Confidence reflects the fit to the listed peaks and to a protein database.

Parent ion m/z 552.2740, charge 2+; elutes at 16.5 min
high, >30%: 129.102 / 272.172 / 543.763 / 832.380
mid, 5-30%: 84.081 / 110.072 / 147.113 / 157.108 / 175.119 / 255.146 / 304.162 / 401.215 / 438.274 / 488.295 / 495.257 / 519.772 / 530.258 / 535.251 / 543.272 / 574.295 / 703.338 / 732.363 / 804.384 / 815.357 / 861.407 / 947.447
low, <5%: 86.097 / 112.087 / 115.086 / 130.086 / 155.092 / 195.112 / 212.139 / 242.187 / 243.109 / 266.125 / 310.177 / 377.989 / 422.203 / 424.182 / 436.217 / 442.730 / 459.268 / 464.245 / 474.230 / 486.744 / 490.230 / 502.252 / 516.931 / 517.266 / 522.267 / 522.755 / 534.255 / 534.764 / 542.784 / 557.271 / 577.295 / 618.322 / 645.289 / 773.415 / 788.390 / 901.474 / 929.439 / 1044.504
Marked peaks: 175.119 -> y1+ +R, 272.172 -> y2+ +P, 401.215 -> y3+ +E, 530.258 -> y4+ +E, 645.289 -> y5+ +D, 947.447 -> y8+ +SSK, 474.230 -> y8++, 459.268 -> b4+, 574.295 -> b5+ +D, 703.338 -> b6+ +E, 832.380 -> b7+ +E, 929.439 -> b8+ +P, 157.108 -> y1-H2O+, 255.146 -> y2-NH3+, 557.271 -> b5-NH3+, 815.357 -> b7-NH3+, 804.384 -> a7+, 543.272 -> prec-H2O++, 543.763 -> prec-NH3++, 84.081 -> immonium K-NH3, 112.087 -> immonium R-NH3
Best hit: RSSKDEEPR
Confidence: high, 99%
Chemical formula: C43H74N16O18; Mass error: -2.9 ppm; Matched intensity: 61%; Cleavages seen: 6 of 8; From protein: Formin-binding protein 1-like (FNBP1L, Q5T0N5); Stretches of unproven order: S2-K4

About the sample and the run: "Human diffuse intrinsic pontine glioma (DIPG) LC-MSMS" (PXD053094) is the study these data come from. The material is from Homo sapiens. Sample conditions: material: anti-Flag immunoprecipitate from whole-cell lysate; extract: Flag affinity pull-down, SDS-PAGE gel bands. Protein digestion was performed with trypsin. Recorded with HCD fragmentation (instrument: Q Exactive HF).